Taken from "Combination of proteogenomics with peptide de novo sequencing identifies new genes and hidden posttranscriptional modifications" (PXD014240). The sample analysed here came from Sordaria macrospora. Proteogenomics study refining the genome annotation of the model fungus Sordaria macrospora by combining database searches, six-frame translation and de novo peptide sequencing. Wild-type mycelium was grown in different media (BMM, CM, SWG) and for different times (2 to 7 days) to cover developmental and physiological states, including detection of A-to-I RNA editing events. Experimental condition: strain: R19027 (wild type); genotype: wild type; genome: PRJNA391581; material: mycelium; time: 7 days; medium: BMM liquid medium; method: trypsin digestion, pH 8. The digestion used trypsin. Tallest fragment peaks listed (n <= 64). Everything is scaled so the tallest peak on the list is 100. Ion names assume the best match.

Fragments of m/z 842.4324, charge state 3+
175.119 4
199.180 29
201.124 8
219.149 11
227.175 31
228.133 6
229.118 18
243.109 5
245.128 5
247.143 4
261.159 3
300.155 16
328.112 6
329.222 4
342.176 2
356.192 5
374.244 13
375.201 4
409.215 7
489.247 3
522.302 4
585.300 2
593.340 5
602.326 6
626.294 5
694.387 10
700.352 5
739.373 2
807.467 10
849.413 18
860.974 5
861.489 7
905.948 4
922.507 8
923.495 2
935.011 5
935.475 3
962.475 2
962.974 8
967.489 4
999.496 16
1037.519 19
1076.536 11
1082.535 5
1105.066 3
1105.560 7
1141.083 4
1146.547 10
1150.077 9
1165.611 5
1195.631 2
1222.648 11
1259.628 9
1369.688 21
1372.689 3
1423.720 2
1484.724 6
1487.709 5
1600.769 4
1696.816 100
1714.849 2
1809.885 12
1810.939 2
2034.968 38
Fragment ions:
y1: 175.119
y6: 700.352
y10: 1146.547
y11: 1259.628
y16: 1714.849
b2: 229.118
b3: 300.155
y9-CH4SO: 935.475
y11-CH4SO: 1195.631
y16-NH3++: 849.413
a2: 201.124
Call: VEALDPWGGLDIIFNNAGIM[+15.9949]HAR (confidence 90%)
Modified residues: oxidation on M20
Elemental formula: C113H173N31O33S
Calculated mass: 2524.2533 Da
Explained intensity: 15%
Backbone bonds with an ion: 7 of 22
Source protein: Uncharacterized protein (SMACR_05988, A0A8S8ZXA1)
Species: Sordaria macrospora
Precursor neutral mass: 2524.275 Da
Termini: one end was not made by the enzyme